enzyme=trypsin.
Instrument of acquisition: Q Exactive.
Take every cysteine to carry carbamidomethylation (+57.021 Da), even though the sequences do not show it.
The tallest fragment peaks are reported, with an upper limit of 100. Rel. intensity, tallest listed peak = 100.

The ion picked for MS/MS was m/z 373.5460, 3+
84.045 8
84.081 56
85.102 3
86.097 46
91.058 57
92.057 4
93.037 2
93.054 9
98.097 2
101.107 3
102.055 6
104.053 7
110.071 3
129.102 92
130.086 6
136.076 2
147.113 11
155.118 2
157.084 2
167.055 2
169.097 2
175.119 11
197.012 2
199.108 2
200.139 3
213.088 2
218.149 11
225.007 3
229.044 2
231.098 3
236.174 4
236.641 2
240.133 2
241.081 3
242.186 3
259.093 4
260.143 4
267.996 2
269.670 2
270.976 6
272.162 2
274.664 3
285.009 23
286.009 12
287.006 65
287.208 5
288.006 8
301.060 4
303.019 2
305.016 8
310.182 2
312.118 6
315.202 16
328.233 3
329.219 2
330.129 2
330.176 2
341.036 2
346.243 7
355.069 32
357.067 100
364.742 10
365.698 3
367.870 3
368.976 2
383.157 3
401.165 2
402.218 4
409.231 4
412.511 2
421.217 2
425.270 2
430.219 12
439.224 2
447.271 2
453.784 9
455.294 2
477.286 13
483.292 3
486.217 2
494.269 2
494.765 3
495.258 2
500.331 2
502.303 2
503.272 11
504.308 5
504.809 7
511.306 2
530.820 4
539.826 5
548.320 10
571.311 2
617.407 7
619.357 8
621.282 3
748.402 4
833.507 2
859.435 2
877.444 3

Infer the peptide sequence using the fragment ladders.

Since the precursor at m/z 373.5460 has charge 3+, its neutral mass is 1117.616 Da.

y series (read from the C-terminus; start 19.018, water plus a proton):
y1 147.113: +128.095 = K
y2 218.149: +71.036 = A
y3 346.243: +128.094 = K
y4 477.286: +131.043 = M
y5 548.320: +71.034 = A
y6 619.357: +71.037 = A
y7 748.402: +129.045 = E
y8 877.444: +129.042 = E
Gap between the last y ion and the whole peptide (MH+): 241.18 = a gap that may be K + L/I (this step gives no order)

From the N-terminus, the b series, with one proton (1.007) as its origin:
b2 242.186: +241.179 = a gap that may be K + L/I (this step gives no order)
b? 571.311: +329.125 = unidentified residues

These steps get as far as <241.179>EEAAMKAK, leaving the gaps open.

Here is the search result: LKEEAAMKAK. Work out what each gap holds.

The gap of 241.179 is LK, calculated 241.179.
Peptide mass: 1117.617 Da (calculated).

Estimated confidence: 99%
Peak identities:
immonium E-H2O: 84.05
immonium K-NH3: 84.08
immonium L/I: 86.10
immonium K: 101.11
immonium E: 102.06
immonium M: 104.05
y1-H2O: 129.10
y1-NH3: 130.09
y1: 147.11
y2-H2O: 200.14
y2: 218.15
b2: 242.19
y5++: 274.66
y6++: 310.18
internal-EEA-H2O: 312.12
y3-H2O: 328.23
y3-NH3: 329.22
internal-EEA: 330.13
y3: 346.24
y7-H2O++: 365.70
p-NH3+++: 367.87
internal-EEAA: 401.17
internal-AAMK: 402.22
y8-H2O++: 430.22
y8++: 439.22
y4: 477.29
y9-H2O++: 494.27
y9-NH3++: 494.77
y9++: 503.27
y5: 548.32
b5: 571.31
y6: 619.36
y7: 748.40
y8-H2O: 859.44
y8: 877.44